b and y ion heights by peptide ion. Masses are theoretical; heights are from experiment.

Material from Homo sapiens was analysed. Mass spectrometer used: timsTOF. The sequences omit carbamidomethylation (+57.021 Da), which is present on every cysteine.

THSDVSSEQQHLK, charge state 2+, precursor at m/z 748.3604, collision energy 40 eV
m/z:239.114, relInt:883, assignment:b2
m/z:397.256, relInt:999, assignment:y3
m/z:540.241, relInt:302, assignment:b5
m/z:627.273, relInt:387, assignment:b6
m/z:653.373, relInt:503, assignment:y5
m/z:843.348, relInt:155, assignment:b8
m/z:869.448, relInt:77, assignment:y7
m/z:956.480, relInt:186, assignment:y8
m/z:1055.548, relInt:155, assignment:y9
m/z:1170.575, relInt:325, assignment:y10
m/z:1236.524, relInt:263, assignment:b11
m/z:1257.607, relInt:651, assignment:y11

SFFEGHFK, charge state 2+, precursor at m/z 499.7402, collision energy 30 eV
m/z:294.181, relInt:852, assignment:y2
m/z:431.240, relInt:379, assignment:y3
m/z:488.262, relInt:999, assignment:y4
m/z:511.219, relInt:415, assignment:b4
m/z:617.304, relInt:500, assignment:y5
m/z:705.299, relInt:268, assignment:b6
m/z:764.373, relInt:841, assignment:y6
m/z:852.367, relInt:242, assignment:b7
m/z:911.441, relInt:105, assignment:y7

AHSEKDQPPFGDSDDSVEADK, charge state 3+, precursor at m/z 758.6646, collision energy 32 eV
m/z:209.103, relInt:666, assignment:b2
m/z:333.177, relInt:64, assignment:y3
m/z:382.177, relInt:453, assignment:y7 2+
m/z:447.209, relInt:935, assignment:b8 2+
m/z:553.273, relInt:411, assignment:b5
m/z:569.270, relInt:545, assignment:b10 2+
m/z:597.781, relInt:716, assignment:b11 2+
m/z:668.300, relInt:581, assignment:b6
m/z:739.818, relInt:999, assignment:y14 2+
m/z:763.347, relInt:283, assignment:y7
m/z:796.358, relInt:369, assignment:b7
m/z:803.847, relInt:460, assignment:y15 2+
m/z:878.374, relInt:680, assignment:y8
m/z:893.411, relInt:347, assignment:b8
m/z:965.406, relInt:425, assignment:y9
m/z:1033.445, relInt:723, assignment:y19 2+
m/z:1137.454, relInt:305, assignment:y11
m/z:1284.523, relInt:333, assignment:y12
m/z:1381.575, relInt:156, assignment:y13

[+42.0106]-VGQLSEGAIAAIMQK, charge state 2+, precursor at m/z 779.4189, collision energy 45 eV
m/z:327.166, relInt:402, assignment:b3
m/z:406.212, relInt:721, assignment:y3
m/z:440.250, relInt:736, assignment:b4
m/z:519.296, relInt:902, assignment:y4
m/z:590.333, relInt:624, assignment:y5
m/z:661.370, relInt:999, assignment:y6
m/z:713.346, relInt:291, assignment:b7
m/z:774.454, relInt:389, assignment:y7
m/z:845.491, relInt:999, assignment:y8
m/z:902.513, relInt:375, assignment:y9
m/z:1118.587, relInt:125, assignment:y11

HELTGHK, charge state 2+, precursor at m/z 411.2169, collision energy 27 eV
m/z:267.109, relInt:96, assignment:b2
m/z:284.172, relInt:922, assignment:y2
m/z:341.193, relInt:653, assignment:y3
m/z:380.193, relInt:279, assignment:b3
m/z:442.241, relInt:941, assignment:y4
m/z:481.241, relInt:596, assignment:b4
m/z:538.262, relInt:999, assignment:b5
m/z:555.325, relInt:615, assignment:y5
m/z:675.321, relInt:605, assignment:b6
m/z:684.367, relInt:509, assignment:y6

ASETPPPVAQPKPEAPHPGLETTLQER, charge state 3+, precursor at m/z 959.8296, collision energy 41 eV
m/z:389.167, relInt:512, assignment:b4
m/z:486.219, relInt:999, assignment:b5
m/z:572.304, relInt:655, assignment:y10 2+
m/z:724.878, relInt:462, assignment:y13 2+
m/z:779.393, relInt:613, assignment:b8
m/z:837.926, relInt:546, assignment:y15 2+
m/z:978.489, relInt:462, assignment:b10
m/z:1001.523, relInt:697, assignment:b20 2+
m/z:1014.529, relInt:529, assignment:y18 2+
m/z:1050.048, relInt:277, assignment:y19 2+
m/z:1143.600, relInt:873, assignment:y10
m/z:1148.108, relInt:386, assignment:y21 2+
m/z:1245.161, relInt:378, assignment:y23 2+

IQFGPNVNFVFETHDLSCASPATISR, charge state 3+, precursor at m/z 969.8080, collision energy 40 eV
m/z:389.218, relInt:518, assignment:b3
m/z:644.373, relInt:132, assignment:y6
m/z:657.336, relInt:205, assignment:b6
m/z:707.841, relInt:451, assignment:y13 2+
m/z:756.404, relInt:319, assignment:b7
m/z:802.442, relInt:307, assignment:y8
m/z:1231.592, relInt:253, assignment:y22 2+
m/z:1260.103, relInt:999, assignment:y23 2+